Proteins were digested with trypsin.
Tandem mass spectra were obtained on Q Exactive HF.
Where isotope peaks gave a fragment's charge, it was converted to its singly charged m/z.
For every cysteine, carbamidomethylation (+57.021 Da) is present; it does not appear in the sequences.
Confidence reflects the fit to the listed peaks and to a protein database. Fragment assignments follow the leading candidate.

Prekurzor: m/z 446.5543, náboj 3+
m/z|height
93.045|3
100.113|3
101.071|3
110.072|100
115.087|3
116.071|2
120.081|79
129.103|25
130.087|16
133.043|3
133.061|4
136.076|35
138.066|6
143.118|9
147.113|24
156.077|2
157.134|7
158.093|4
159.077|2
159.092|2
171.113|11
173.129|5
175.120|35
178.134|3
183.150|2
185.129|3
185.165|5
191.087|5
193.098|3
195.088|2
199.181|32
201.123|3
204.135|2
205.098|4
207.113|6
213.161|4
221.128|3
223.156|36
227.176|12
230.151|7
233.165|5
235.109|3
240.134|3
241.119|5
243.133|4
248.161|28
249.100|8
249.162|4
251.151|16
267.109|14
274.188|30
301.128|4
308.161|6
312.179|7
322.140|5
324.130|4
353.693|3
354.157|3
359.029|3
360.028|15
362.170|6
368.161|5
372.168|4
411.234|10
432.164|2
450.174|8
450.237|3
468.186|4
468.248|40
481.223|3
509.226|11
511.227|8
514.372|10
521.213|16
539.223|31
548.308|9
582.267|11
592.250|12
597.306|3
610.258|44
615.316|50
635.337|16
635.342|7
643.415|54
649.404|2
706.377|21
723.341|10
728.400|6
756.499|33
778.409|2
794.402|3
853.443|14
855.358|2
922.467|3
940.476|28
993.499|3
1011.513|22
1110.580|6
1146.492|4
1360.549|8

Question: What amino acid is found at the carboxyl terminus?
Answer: K, that is, lysine.

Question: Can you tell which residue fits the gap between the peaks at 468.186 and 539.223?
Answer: Delta = 71.037; match: alanine (A) (residue mass 71.037).

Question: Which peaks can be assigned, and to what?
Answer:
110.072  Imm-H
116.071  y2-NH3(2+)
120.081  Imm-F
129.103  y1-H2O
130.087  y1-NH3
136.076  Imm-Y
147.113  y1
157.134  internal-AL-CO
185.129  internal-AL
195.088  internal-HG
205.098  internal-FG
230.151  y2-H2O
248.161  y2
249.100  b2-H2O
267.109  b2
308.161  y5(2+)
322.140  internal-GYT
324.130  b3
368.161  internal-FGY
450.174  b5-H2O
450.237  y4-H2O
468.186  b5
468.248  y4
511.227  a6
521.213  b6-H2O
539.223  b6
582.267  a7
592.250  b7-H2O
597.306  y5-H2O
610.258  b7
615.316  y5
723.341  b8
728.400  y6
853.443  y8-NH3

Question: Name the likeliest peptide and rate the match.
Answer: EHGSGAALFGYTK (99%)